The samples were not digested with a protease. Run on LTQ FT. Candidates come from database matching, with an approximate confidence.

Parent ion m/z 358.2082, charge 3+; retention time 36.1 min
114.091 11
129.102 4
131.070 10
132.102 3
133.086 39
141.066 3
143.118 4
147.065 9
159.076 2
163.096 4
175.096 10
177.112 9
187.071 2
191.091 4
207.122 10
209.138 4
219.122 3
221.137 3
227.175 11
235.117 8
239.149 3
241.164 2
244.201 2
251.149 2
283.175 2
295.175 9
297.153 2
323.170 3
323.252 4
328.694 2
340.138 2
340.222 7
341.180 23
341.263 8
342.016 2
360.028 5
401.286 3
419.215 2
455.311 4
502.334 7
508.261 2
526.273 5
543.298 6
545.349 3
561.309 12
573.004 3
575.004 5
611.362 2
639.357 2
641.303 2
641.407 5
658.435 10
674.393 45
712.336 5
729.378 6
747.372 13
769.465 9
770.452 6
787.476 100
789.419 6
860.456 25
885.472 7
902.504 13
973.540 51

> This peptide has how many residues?
It contains 9 residues.

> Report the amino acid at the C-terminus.
Leucine or isoleucine (L/I)

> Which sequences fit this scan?
VADERTRIL (prob. 99%)

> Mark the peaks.
114.091 -> y1-H2O, 132.102 -> y1, 143.118 -> a2, 227.175 -> y2-H2O, 401.286 -> y3, 502.334 -> y4, 543.298 -> ERTR internal, 641.407 -> y5-NH3, 658.435 -> y5, 769.465 -> y6-H2O, 770.452 -> y6-NH3, 787.476 -> y6, 885.472 -> y7-NH3, 902.504 -> y7, 973.540 -> y8

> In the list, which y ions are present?
y1, y3, y4, y5, y6, y7 and y8.

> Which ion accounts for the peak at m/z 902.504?
m/z: 902.504 | Ion: y7 | Description: the last 7 residues (DERTRIL), charge 1+

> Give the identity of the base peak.
The ion y6 gives the peak at m/z 787.476; it corresponds to the last 6 residues (ERTRIL), charge 1+.

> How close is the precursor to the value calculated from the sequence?
The error is -0.8 ppm relative to the theoretical m/z of 358.2085.